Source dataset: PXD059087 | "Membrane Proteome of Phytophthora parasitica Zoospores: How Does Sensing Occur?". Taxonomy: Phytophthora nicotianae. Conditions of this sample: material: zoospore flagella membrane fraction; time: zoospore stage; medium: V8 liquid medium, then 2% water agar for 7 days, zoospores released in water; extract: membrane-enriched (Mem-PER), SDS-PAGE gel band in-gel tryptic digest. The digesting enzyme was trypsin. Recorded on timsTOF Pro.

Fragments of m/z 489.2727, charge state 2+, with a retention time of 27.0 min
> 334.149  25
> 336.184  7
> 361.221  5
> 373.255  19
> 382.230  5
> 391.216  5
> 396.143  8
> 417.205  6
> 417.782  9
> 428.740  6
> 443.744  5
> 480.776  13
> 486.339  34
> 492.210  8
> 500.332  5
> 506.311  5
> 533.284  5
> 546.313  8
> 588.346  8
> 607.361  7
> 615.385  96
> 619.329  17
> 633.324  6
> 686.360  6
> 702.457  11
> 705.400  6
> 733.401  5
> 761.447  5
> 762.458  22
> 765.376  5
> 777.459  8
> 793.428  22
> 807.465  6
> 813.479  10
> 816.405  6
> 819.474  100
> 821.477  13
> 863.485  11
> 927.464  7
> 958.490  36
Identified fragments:
- y3 +VVR, 373.255
- y4 +L, 486.339
- y5 +E, 615.385
- y6 +F, 762.458
- y7 +G, 819.474
- b5, 492.210
- b7-18, 686.360
Possible identities:
1) GTGFELVVR (prob. 0.99)
Modifications: none | Elemental formula: C44H72N12O13 | Theoretical neutral mass: 976.5342 Da | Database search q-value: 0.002 | Observed mass: 976.531 Da